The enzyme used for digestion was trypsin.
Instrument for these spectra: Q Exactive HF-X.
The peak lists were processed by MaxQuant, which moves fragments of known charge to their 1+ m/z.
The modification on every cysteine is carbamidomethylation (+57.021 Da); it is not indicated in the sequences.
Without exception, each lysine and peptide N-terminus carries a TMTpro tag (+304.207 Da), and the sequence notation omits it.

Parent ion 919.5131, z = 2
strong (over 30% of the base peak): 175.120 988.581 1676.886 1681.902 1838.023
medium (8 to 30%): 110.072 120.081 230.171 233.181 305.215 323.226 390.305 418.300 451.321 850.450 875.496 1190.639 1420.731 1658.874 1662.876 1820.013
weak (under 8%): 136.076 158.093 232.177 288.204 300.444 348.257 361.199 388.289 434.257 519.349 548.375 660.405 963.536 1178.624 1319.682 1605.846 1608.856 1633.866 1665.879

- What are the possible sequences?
  ITESDLSQLTASIR, very high

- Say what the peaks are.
  y1+	175.12
y2+	288.20
y6+	660.41
y8+	875.50
y9+	988.58
y11+	1190.64
y12+	1319.68
y13+	1420.73
b1+	418.30
b2+	519.35
b5+	850.45
b6+	963.54
b8+	1178.62
y1-NH3+	158.09
a1+	390.31
prec+	1838.02
cleaved tag	305.22

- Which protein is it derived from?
  Filamin-C (FLNC, Q14315), residues 1969 to 1982.